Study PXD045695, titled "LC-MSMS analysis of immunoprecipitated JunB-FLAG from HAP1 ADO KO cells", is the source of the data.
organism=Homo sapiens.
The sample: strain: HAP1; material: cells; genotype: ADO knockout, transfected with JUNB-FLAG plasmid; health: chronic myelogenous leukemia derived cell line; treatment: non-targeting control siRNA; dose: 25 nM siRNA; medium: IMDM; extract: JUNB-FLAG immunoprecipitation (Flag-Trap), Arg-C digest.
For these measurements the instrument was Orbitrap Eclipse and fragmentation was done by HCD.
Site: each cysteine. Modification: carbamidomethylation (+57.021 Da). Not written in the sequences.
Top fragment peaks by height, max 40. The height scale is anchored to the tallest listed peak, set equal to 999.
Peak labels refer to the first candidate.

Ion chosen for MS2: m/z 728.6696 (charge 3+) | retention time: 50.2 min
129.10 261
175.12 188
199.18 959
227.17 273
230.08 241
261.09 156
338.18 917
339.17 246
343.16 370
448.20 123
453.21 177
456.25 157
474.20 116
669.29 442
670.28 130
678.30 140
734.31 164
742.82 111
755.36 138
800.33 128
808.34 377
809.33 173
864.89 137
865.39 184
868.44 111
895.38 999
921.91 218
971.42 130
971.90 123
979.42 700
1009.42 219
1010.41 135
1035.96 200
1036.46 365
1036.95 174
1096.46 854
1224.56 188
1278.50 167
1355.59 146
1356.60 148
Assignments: 175.12 is y(1), 199.18 is a(2), 227.17 is b(2), 230.08 is internal-DN, 261.09 is internal-ME, 338.18 is y(2), 343.16 is internal-LDN, 448.20 is y(7)^2, 453.21 is y(3), 456.25 is b(4), 474.20 is internal-DNLM, 669.29 is y(5), 678.30 is y(11)^2, 734.31 is y(12)-NH3^2, 742.82 is y(12)^2, 808.34 is y(13)^2, 864.89 is y(14)^2, 865.39 is y(14)^2 M+1, 895.38 is y(7), 921.91 is y(15)^2, 979.42 is y(16)^2, 1009.42 is y(8), 1035.96 is y(17)^2, 1036.46 is y(17)^2 M+1, 1096.46 is y(9), 1224.56 is y(10), 1355.59 is y(11), 1356.60 is y(11) M+1
Candidate peptides:
1. ILDNLMEMKSNPETDDYR - confident
PTMs: none
Formula: C91H146N24O34S2
Calculated mass: 2182.9875 Da
Error: -0.2 ppm
Share of listed intensity explained: 83%
Cleavages seen: 15 of 17
Source protein: Sec1 family domain-containing protein 1 (SCFD1, Q8WVM8)
Residues: 550-567
Order taken from the database: P12-E13, T14-D15